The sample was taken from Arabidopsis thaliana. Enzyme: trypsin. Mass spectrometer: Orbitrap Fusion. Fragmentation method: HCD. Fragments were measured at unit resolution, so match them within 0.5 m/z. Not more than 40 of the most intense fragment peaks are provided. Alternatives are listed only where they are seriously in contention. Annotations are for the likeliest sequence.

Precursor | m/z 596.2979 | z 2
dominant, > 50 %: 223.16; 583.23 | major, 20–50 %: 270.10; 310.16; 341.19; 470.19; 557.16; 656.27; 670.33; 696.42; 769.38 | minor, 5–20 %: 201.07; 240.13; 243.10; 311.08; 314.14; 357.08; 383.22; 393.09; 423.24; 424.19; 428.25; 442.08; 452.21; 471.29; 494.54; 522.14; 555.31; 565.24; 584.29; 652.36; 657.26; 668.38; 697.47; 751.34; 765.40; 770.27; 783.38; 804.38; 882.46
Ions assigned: 223.16 [y2 +GF] | 310.16 [y3 +S] | 423.24 [y4 +L] | 341.19 [b4] | 656.27 [b7 +DAE] | 769.38 [b8 +L] | 882.46 [b9 +L] | 751.34 [b8-H2O] | 428.25 [a5] | 770.27 [b8 isotope]
Match: VSPGDAELLSGF
Est. probability: 85%
Formula: C53H82N12O19; Calculated monoisotopic mass: 1190.5819 Da; Mass error: -0.6 ppm; Cleavages seen: 5 of 11; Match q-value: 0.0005; Specificity: one end was not made by the enzyme; Residues the ladder does not order: V1-G4, D5-E7, G11-F12